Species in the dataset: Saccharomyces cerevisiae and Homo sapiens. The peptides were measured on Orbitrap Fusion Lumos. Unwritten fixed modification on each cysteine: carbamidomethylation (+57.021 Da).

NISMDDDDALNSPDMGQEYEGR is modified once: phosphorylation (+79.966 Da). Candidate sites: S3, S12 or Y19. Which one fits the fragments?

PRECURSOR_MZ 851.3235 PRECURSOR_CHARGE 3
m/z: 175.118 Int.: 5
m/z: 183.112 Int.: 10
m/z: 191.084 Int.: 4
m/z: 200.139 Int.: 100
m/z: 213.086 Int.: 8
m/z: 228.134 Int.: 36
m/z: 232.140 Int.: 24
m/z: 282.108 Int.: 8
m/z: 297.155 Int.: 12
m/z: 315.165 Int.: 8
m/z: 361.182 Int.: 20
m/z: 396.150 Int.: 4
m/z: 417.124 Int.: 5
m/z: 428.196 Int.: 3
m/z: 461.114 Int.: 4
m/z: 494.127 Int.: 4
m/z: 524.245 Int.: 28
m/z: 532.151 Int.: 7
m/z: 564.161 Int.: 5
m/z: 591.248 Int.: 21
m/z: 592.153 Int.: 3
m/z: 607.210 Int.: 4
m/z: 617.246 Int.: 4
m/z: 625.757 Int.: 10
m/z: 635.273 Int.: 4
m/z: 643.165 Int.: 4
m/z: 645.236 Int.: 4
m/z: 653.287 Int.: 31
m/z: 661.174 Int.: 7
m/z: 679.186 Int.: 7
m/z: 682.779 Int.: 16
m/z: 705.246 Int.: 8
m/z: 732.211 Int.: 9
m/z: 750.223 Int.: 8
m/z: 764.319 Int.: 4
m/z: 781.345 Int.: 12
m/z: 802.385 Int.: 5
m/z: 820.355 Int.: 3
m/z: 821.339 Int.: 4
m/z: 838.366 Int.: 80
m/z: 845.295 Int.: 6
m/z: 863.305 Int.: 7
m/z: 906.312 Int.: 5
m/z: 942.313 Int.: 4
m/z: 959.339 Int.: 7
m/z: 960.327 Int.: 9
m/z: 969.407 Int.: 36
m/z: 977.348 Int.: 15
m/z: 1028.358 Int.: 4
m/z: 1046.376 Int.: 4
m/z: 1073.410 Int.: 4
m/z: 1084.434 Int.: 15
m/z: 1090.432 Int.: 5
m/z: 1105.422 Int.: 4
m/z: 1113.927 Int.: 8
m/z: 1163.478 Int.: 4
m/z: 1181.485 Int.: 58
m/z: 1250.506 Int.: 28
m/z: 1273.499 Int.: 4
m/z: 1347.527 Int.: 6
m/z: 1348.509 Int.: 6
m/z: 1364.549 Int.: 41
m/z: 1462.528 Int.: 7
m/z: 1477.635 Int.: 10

The modification lies on S12, hence NISMDDDDALNS[Phospho]PDMGQEYEGR. Supporting ion data: y7 at 838.366, y8 at 969.407 and y10 at 1181.485. Fit: S12, not Y19. S12 accounts for b3 at 315.165, b9 at 977.348 and y12 at 1462.528, which S3 cannot do.

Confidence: firm
What each peak is:
m/z 200.14: a2
m/z 838.37: y7
m/z 1181.49: y10
m/z 1364.55: y12-H3PO4
m/z 969.41: y8
m/z 228.13: b2
m/z 653.29: y5
m/z 524.25: y4
m/z 1250.51: y11-H3PO4
m/z 232.14: y2
m/z 591.25: y10^2+
m/z 361.18: y3
m/z 682.78: y12-H3PO4^2+
m/z 1084.43: y9
m/z 977.35: b9
m/z 781.35: y6
m/z 297.16: b3-H2O
m/z 1477.64: y13-H3PO4
m/z 625.76: y11-H3PO4^2+
m/z 960.33: b9-NH3
m/z 1113.93: y20-H3PO4^2+
m/z 213.09: int(PD)
m/z 315.17: b3
m/z 959.34: b9-H2O
m/z 1462.53: y12
m/z 906.31: b8
m/z 175.12: y1
m/z 1090.43: b10
m/z 417.12: int(DDDA)
m/z 461.11: int(DDDD)
m/z 1163.48: y10-H2O
m/z 764.32: y6-NH3
m/z 821.34: y7-NH3
m/z 494.13: int(NS[Phospho]PD)
m/z 635.27: y5-H2O
m/z 1273.50: b12-H3PO4
m/z 1073.41: b10-NH3
m/z 428.20: b4-H2O
m/z 820.36: y7-H2O